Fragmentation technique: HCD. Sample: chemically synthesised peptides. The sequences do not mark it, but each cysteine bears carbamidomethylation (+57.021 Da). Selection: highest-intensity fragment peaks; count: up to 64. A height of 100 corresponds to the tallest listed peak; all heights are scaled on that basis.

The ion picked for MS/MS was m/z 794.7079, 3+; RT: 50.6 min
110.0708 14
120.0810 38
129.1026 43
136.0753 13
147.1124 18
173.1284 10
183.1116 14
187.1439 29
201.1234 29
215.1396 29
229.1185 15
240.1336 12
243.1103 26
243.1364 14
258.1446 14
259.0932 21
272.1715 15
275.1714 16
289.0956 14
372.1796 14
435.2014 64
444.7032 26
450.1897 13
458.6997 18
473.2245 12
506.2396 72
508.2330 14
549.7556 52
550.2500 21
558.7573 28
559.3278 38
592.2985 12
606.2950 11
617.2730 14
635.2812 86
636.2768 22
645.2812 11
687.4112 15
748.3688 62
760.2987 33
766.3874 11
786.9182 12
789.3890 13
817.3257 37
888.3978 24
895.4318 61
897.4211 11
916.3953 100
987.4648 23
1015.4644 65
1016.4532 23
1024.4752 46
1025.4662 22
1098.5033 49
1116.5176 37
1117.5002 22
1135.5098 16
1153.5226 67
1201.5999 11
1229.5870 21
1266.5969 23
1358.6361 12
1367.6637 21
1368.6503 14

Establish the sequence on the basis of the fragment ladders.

The uncharged mass of the precursor at m/z 794.7079 (3+) is 2381.102 Da.

Reading from the C-terminal end, the y series starts at water plus a proton (19.018):
y1 147.1124: +128.0946 = K
y2 275.1714: +128.0590 = Q
y3 435.2014: +160.0300 = C(+57.02)
y4 506.2396: +71.0382 = A
y5 635.2812: +129.0416 = E
y6 748.3688: +113.0876 = L/I
y7 895.4318: +147.0630 = F
y8 1024.4752: +129.0434 = E
y9 1153.5226: +129.0474 = E
y10 1266.5969: +113.0743 = L/I
y11 1367.6637: +101.0668 = T
Subtract the last y ion from the whole peptide (MH+): 1014.45 = a gap, left open

b series read N-terminus first; origin at a proton (1.007):
b(n) 645.2812: +644.2739 = a gap, left open
b(n) 760.2987: +115.0175 = D
b(n) 817.3257: +57.0270 = G
b(n) 916.3953: +99.0696 = V
b(n) 1015.4644: +99.0691 = V
b(n) 1116.5176: +101.0532 = T
b(n) 1229.5870: +113.0694 = L/I
b(n) 1358.6361: +129.0491 = E

Sequence with mass gaps: [gap 644.2739]DGVVTLEEFLEACQK. Read L as L or I.

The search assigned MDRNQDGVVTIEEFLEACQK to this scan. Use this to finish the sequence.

644.2739 = MDRNQ (calculated 644.270)
Calculated mass 2381.099 Da; observed 2381.102 Da.

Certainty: secure, 99%
Fragment ions: Imm-F at 120.0810; y(1)-18 at 129.1026; y(1) at 147.1124; VT-28 internal at 173.1284; VT-18 internal at 183.1116; TI-28 internal at 187.1439; VT internal at 201.1234; TI internal at 215.1396; NQ internal at 243.1103; y(2)-17 at 258.1446; EE internal at 259.0932; y(2) at 275.1714; CQ internal at 289.0956; y(3) at 435.2014; b(8)-17^2 at 450.1897; b(8)^2 at 458.6997; TIEE internal at 473.2245; y(4) at 506.2396; b(9)^2 at 508.2330; b(10)-18^2 at 549.7556; b(10)-17^2 at 550.2500; b(10)^2 at 558.7573; b(11)-18^2 at 606.2950; y(5)-18 at 617.2730; y(5) at 635.2812; b(5) at 645.2812; y(6) at 748.3688; b(6) at 760.2987; b(7) at 817.3257; a(8) at 888.3978; y(7) at 895.4318; b(8) at 916.3953; a(9) at 987.4648; b(9) at 1015.4644; y(8) at 1024.4752; b(10)-18 at 1098.5033; b(10) at 1116.5176; y(9)-18 at 1135.5098; y(9) at 1153.5226; a(11) at 1201.5999; b(11) at 1229.5870; y(10) at 1266.5969; b(12) at 1358.6361; y(11) at 1367.6637